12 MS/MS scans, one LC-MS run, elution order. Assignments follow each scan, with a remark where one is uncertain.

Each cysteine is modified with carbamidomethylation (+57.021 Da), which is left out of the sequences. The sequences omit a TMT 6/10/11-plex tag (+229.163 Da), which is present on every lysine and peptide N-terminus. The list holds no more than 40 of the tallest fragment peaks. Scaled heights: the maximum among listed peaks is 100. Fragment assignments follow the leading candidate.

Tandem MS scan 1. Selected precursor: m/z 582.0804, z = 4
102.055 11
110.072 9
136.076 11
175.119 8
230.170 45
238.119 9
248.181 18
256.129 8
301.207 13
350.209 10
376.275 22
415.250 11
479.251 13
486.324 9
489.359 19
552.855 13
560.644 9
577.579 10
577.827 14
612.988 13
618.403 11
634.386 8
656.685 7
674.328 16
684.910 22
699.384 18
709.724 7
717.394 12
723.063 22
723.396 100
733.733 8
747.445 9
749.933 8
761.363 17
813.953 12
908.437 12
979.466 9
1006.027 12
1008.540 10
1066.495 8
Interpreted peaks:
376.28: y1 +K
489.36: y2 +I
618.40: y3 +Q[Deamidated]
747.45: y4 +E
552.86: y5++ +K
634.39: y6++ +Y
684.91: y7++ +T
813.95: y9++ +EE
301.21: b1 +A
415.25: b2 +N
350.21: b4++ +QR
479.25: b6++ +EE
612.99: b11+++
577.58: parent-H2O++++
577.83: parent-NH3++++
102.06: imm(E)
136.08: imm(Y)
230.17: tag ion
Suggested sequence: ANQREETYKEQ[Deamidated]IK
Conf.: 0.99
Alternatives: nothing close

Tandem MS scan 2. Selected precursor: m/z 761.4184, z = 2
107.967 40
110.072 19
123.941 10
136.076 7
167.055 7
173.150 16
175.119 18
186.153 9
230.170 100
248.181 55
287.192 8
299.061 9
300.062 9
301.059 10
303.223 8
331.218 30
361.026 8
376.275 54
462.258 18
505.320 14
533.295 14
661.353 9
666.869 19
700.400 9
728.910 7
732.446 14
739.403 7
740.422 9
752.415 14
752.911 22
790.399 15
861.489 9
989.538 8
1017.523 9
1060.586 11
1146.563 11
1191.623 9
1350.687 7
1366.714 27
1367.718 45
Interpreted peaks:
376.28: y1 +K
505.32: y2 +Q[Deamidated]
732.45: y4 +NL
861.49: y5 +E
989.54: y6 +Q
1060.59: y7 +A
1191.62: y8 +M
331.22: b1 +T
462.26: b2 +M
533.30: b3 +A
661.35: b4 +Q
790.40: b5 +E
1017.52: b7 +NL
1146.56: b8 +Q[Deamidated]
303.22: a1
752.42: parent-H2O++
752.91: parent-NH3++
230.17: tag ion
Suggested sequence: TMAQENLQ[Deamidated]K
Conf.: 0.99
Alternatives: nothing close

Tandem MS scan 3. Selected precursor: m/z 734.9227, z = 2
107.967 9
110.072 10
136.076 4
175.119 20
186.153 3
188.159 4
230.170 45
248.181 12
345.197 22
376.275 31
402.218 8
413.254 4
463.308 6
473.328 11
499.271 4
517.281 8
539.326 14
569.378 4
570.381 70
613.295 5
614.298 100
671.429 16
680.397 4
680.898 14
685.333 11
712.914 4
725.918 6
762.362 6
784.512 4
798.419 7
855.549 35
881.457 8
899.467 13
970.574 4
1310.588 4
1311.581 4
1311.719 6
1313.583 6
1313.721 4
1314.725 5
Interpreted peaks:
376.28: y1 +K
473.33: y2 +P
570.38: y3 +P
671.43: y4 +T
784.51: y5 +L
855.55: y6 +A
970.57: y7 +N[Deamidated]
345.20: b1 +D
402.22: b2 +G
499.27: b3 +P
614.30: b4 +N[Deamidated]
685.33: b5 +A
798.42: b6 +L
899.47: b7 +T
881.46: b7-H2O
725.92: parent-H2O++
230.17: tag ion
Suggested sequence: DGPN[Deamidated]ALTPPK
Conf.: 0.99
Alternatives: nothing close

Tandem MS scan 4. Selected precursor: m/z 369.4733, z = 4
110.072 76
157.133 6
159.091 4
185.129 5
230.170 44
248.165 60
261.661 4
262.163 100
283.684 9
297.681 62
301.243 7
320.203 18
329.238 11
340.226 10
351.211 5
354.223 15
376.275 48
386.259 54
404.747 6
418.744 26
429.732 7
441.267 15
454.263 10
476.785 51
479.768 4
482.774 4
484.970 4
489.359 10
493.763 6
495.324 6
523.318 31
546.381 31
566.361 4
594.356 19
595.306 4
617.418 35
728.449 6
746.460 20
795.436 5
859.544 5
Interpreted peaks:
376.28: y1 +K
489.36: y2 +L
546.38: y3 +G
617.42: y4 +A
441.27: y6++ +LE[Cation:Na]
476.79: y7++ +A
329.24: b1 +V
386.26: b2 +G
523.32: b3 +H
262.16: b3++
594.36: b4 +A
297.68: b4++
354.22: b5++ +L
429.73: b6++ +E[Cation:Na]
493.76: b8++ +AG
301.24: a1
495.32: a3
566.36: a4
157.13: int AL-CO
185.13: int AL
110.07: imm(H)
230.17: tag ion
Suggested sequence: VGHALEAGLK plus a sodium ion in place of a proton (+21.982 Da), site not determined
Conf.: 0.90
Alternatives: nothing close

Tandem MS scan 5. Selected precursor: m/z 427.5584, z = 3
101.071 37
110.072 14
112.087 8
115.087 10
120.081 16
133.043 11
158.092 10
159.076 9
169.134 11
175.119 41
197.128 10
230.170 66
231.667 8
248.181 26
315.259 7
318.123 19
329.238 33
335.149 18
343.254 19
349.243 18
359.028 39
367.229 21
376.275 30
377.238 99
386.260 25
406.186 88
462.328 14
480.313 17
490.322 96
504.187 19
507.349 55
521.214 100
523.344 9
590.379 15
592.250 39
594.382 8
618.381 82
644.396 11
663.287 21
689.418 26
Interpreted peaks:
175.12: y1 +R
335.15: y2 +C
406.19: y3 +A
521.21: y4 +N[Deamidated]
592.25: y5 +A
663.29: y6 +A
377.24: b1 +F
490.32: b2 +L
618.38: b3 +Q
689.42: b4 +A
158.09: y1-NH3
318.12: y2-NH3
504.19: y4-NH3
349.24: a1
462.33: a2
101.07: imm(Q)
112.09: imm(R-NH3)
120.08: imm(F)
133.04: imm(C(cam))
230.17: tag ion
Suggested sequence: FLQAAN[Deamidated]ACR
Conf.: 0.99
Alternatives: nothing close

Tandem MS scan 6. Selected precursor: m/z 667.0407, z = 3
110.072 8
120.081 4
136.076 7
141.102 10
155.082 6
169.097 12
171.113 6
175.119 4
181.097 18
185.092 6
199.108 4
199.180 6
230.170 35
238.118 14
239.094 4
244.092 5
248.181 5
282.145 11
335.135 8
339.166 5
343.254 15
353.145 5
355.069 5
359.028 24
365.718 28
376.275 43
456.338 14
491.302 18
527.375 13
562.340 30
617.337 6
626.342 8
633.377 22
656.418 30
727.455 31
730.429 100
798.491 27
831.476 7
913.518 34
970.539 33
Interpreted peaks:
376.28: y1 +K
491.30: y2 +D
562.34: y3 +A
633.38: y4 +A
730.43: y5 +P
365.72: y5++
831.48: y6 +T
343.25: b1 +I
456.34: b2 +I
527.38: b3 +A
656.42: b4 +E
727.46: b5 +A
798.49: b6 +A
913.52: b7 +N[Deamidated]
970.54: b8 +G
141.10: int PA-CO
155.08: int GP
169.10: int PA
171.11: int PT-CO
181.10: int PT-H2O
199.11: int PT
244.09: int AN[Deamidated]G
230.17: tag ion
Suggested sequence: IIAEAAN[Deamidated]GPTTPAADK
Conf.: 0.99
Alternatives: nothing close

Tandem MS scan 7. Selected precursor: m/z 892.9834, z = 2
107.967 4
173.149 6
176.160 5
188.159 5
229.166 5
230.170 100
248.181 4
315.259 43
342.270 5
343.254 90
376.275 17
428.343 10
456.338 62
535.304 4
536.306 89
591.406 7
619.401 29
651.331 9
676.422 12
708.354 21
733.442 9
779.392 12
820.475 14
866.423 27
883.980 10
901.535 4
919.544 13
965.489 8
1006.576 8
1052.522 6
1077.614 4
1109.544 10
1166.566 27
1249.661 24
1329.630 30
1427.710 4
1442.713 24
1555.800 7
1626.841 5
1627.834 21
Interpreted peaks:
376.28: y1 +K
536.31: y2 +C
651.33: y3 +N[Deamidated]
708.35: y4 +G
779.39: y5 +A
866.42: y6 +S
965.49: y7 +V
1052.52: y8 +S
1109.54: y9 +G
1166.57: y10 +G
1329.63: y11 +Y
1442.71: y12 +I
343.25: b1 +I
456.34: b2 +I
619.40: b3 +Y
676.42: b4 +G
733.44: b5 +G
820.48: b6 +S
919.54: b7 +V
1006.58: b8 +S
1077.61: b9 +A
1249.66: b11 +GN[Deamidated]
901.54: b7-H2O
315.26: a1
428.34: a2
591.41: a3
883.98: parent-H2O++
230.17: tag ion
Suggested sequence: IIYGGSVSAGN[Deamidated]CK
Conf.: 0.99
Alternatives: nothing close

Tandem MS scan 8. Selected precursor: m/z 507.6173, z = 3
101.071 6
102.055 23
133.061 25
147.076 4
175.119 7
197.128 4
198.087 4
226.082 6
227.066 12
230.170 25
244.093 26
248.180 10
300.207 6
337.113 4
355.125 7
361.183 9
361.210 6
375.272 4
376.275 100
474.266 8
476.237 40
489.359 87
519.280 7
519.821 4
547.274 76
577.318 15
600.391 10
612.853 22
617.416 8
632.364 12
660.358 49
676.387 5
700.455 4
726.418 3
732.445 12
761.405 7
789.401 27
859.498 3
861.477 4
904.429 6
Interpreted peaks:
376.28: y1 +K
489.36: y2 +L
617.42: y3 +Q
732.45: y4 +N[Deamidated]
361.21: b1 +M
476.24: b2 +D
547.27: b3 +A
660.36: b4 +L
789.40: b5 +E
904.43: b6 +N[Deamidated]
600.39: y3-NH3
519.28: a3
632.36: a4
761.41: a5
244.09: int N[Deamidated]Q
101.07: imm(Q)
102.06: imm(E)
230.17: tag ion
Suggested sequence: MDALEN[Deamidated]QLK
Conf.: 0.99
Alternatives: nothing close

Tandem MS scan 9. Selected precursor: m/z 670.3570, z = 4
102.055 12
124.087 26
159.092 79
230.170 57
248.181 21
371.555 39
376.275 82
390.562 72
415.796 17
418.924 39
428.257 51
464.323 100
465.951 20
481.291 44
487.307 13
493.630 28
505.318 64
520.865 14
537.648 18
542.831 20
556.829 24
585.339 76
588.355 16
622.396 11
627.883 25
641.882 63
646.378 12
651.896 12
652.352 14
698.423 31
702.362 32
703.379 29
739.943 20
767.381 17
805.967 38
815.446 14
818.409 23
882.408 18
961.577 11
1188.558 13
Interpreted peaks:
376.28: y1 +K
415.80: y3++ +PK
464.32: y4++ +P
520.87: y5++ +L
651.90: y7++ +DM[Oxidation]
702.36: b5
815.45: b6 +L
1188.56: b9 +EED
102.06: imm(E)
159.09: imm(W)
230.17: tag ion
Suggested sequence: AQSGELEEDWDM[Oxidation]LPPKK as its M+2 isotope
Conf.: 0.99
Alternatives: nothing close

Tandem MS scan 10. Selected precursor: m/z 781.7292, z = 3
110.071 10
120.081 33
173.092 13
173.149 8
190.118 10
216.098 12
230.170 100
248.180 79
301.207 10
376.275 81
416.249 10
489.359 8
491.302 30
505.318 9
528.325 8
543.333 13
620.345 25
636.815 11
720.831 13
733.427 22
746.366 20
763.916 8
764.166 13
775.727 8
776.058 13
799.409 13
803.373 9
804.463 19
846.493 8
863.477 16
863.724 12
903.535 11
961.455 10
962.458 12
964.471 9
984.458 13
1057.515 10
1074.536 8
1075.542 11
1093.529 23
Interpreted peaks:
376.28: y1 +K
491.30: y2 +D
620.35: y3 +E
733.43: y4 +L
804.46: y5 +A
903.54: y6 +V
799.41: y12++
964.47: y15++ +NTD
416.25: b1 +W
746.37: b4 +NTD
961.46: b6 +NT
1074.54: b7 +L
1057.52: b7-NH3
775.73: parent-H2O+++
776.06: parent-NH3+++
230.17: tag ion
962.46: b6 isotope
Suggested sequence: WNTDNTLNTEVALEDK and a sodium ion in place of a proton (+21.982 Da), position not fixed by the fragments
Conf.: 0.90
Alternatives: nothing close

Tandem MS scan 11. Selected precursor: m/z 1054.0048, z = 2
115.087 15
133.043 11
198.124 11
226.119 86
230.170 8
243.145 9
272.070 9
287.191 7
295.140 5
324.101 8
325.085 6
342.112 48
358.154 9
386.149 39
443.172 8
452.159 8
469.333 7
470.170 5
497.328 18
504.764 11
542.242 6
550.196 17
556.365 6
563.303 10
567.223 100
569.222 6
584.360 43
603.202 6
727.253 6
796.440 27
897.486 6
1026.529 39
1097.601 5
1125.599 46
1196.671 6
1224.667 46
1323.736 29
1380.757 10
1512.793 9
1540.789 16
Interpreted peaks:
342.11: y2 +CY
470.17: y3 +Q
567.22: y4 +P
727.25: y5 +C
287.19: b1 +G
497.33: b3 +PL
584.36: b4 +S
796.44: b6 +PD
897.49: b7 +T
1026.53: b8 +E
1125.60: b9 +V
1224.67: b10 +V
1323.74: b11 +V
1380.76: b12 +G
1540.79: b13 +C
324.10: y2-H2O
452.16: y3-H2O
550.20: y4-NH3
469.33: a3
556.37: a4
1097.60: a9
1196.67: a10
1512.79: a13
198.12: int PQ-CO
226.12: int PQ
386.15: int CPQ
443.17: int GCPQ
542.24: int PDTEV
133.04: imm(C(cam))
230.17: tag ion
Suggested sequence: GPLSPDTEVVVGCPQCY
Conf.: 0.99
Alternatives: nothing close

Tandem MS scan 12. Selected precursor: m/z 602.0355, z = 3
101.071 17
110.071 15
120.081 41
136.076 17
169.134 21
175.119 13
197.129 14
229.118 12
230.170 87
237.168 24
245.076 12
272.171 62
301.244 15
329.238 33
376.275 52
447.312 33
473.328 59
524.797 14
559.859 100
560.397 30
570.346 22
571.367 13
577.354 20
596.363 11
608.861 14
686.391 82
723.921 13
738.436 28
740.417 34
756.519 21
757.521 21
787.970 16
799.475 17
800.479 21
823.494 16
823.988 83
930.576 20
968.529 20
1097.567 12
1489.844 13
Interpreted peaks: no assignments
Suggested sequence: unidentified

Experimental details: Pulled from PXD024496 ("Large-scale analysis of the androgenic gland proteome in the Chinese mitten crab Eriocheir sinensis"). The sample material stems from Eriocheir sinensis. Sample details: material: androgenic gland. The proteins underwent trypsin digestion. MS/MS on Q Exactive HF, fragmentation by HCD.